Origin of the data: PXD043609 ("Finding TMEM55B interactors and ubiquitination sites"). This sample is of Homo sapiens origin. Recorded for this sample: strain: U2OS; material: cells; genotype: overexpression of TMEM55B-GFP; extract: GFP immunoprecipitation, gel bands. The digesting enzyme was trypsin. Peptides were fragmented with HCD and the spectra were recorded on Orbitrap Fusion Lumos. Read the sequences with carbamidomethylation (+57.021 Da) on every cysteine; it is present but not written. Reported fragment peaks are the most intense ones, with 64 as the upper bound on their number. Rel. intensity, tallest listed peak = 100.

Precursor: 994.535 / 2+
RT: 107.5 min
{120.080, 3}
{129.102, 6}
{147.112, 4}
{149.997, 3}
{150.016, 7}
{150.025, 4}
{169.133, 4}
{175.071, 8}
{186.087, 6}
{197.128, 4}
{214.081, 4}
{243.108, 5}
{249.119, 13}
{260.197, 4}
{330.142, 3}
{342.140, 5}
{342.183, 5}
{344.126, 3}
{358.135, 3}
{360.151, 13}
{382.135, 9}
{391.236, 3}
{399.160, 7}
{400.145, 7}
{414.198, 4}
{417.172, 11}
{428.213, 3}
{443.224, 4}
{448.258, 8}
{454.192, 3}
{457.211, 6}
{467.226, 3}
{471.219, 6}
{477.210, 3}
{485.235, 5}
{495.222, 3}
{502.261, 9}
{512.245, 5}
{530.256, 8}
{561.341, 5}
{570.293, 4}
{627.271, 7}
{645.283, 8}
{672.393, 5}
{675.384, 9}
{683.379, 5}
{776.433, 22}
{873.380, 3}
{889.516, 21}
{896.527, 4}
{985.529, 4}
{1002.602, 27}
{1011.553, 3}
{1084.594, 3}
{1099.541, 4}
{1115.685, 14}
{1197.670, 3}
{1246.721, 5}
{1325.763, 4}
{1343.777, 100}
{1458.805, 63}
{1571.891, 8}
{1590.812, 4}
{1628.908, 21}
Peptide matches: {"SSGQGIDPMLLLTNLGMIK": "99%"}
Bonds covered: 16 of 18 | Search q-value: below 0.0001 | Species: Homo sapiens | Precursor neutral mass: 1987.055 Da
Interpreted peaks:
ion	m/z
y1-H2O	129.102
y1	147.112
b2	175.071
GQ internal	186.087
b3-H2O	214.081
GQG internal	243.108
y2	260.197
SGQG internal	330.142
b4-H2O	342.140
PML internal	342.183
DPM internal	344.126
b4	360.151
y3	391.236
b5-H2O	399.160
b5-NH3	400.145
QGID internal	414.198
b5	417.172
y4	448.258
IDPM internal	457.211
a6	502.261
b6-H2O	512.245
b6	530.256
y5	561.341
b7-H2O	627.271
b7	645.283
y12++	672.393
y6	675.384
y7	776.433
b9	873.380
y8	889.516
prec-H2O++	985.529
y9	1002.602
b11	1099.541
y10	1115.685
y11	1246.721
y12-H2O	1325.763
y12	1343.777
y13	1458.805
y14	1571.891
y15	1628.908